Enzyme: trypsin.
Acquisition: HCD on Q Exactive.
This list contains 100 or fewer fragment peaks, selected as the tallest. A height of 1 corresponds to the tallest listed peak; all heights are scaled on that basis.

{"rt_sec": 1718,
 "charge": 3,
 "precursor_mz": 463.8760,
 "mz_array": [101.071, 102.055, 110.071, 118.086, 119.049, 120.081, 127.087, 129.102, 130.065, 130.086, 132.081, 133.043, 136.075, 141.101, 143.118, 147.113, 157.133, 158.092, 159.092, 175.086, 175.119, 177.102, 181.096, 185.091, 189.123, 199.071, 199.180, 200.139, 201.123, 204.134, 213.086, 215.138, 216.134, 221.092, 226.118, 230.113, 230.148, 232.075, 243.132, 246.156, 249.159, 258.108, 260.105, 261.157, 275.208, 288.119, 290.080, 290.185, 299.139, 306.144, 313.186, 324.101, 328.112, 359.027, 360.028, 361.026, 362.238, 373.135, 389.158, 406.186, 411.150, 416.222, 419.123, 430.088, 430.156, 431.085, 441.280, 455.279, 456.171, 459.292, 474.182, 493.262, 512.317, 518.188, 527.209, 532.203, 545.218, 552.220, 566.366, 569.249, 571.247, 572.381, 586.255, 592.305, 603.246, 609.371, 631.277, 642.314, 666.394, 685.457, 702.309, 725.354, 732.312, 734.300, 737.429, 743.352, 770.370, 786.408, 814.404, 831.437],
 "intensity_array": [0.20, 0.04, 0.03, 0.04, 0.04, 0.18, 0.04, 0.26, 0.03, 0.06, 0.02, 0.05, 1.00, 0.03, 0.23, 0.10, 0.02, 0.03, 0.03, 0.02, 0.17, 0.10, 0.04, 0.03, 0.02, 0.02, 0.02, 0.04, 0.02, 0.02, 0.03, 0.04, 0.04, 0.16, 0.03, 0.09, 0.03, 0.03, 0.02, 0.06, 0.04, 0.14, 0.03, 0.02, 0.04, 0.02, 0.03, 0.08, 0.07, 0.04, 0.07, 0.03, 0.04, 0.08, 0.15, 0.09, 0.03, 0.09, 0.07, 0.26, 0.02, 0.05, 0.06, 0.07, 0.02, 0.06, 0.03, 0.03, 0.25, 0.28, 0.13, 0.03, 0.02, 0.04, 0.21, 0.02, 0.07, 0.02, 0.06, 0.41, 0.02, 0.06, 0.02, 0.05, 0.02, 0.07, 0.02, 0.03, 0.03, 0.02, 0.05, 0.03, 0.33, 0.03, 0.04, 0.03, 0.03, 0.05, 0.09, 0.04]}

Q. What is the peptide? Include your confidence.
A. (cam)-AEDTAIYYC(cam)AR, 85%

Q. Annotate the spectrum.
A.
- a1, 101.071
- immonium E, 102.055
- immonium C(cam), 133.043
- immonium Y, 136.075
- y1-NH3, 158.092
- y1, 175.119
- a2, 230.113
- int. C(cam)A, 232.075
- y2, 246.156
- b2, 258.108
- int. DTA, 288.119
- int. YC(cam), 324.101
- b3, 373.135
- y3-NH3, 389.158
- y3, 406.186
- b4-H2O, 456.171
- b4, 474.182
- b5-H2O, 527.209
- b5, 545.218
- y4-NH3, 552.220
- y4, 569.249
- y10^2, 631.277
- y5, 732.312

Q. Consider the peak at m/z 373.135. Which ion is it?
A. The ion observed at m/z 373.135 is b3. It represents the first 3 residues (AED), charge 1+.

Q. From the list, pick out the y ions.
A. y1, y2, y3, y4, y5 and y10.